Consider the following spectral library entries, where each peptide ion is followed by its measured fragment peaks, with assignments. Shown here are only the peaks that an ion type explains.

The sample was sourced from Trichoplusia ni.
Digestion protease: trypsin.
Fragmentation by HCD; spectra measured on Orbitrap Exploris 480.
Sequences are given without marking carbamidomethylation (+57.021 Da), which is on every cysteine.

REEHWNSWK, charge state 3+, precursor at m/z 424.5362
(129.1022, 53.2) <y1-18>
(130.0862, 40.1) <y1-17>
(147.1127, 32.0) <y1>
(159.0915, 100.0) <immonium W>
(276.6294, 9.5) <b4^2>
(286.1515, 10.7) <b2>
(301.1303, 4.2) <int(WN)>
(333.1918, 12.3) <y2>
(369.6702, 9.3) <b5^2>
(387.1987, 10.9) <a3>
(415.1933, 39.6) <b3>
(418.8630, 4.6) <precursor-17^3>
(420.2232, 8.2) <y3>
(426.6903, 25.7) <b6^2>
(461.1998, 12.7) <b7-18^2>
(470.2045, 18.8) <b7^2>
(524.2568, 10.9) <a4>
(534.2676, 15.1) <y4>
(552.2523, 56.0) <b4>
(720.3459, 10.7) <y5>
(738.3355, 3.8) <b5>
(852.3798, 3.8) <b6>
(939.4108, 4.7) <b7>
Conf.: confident, 99%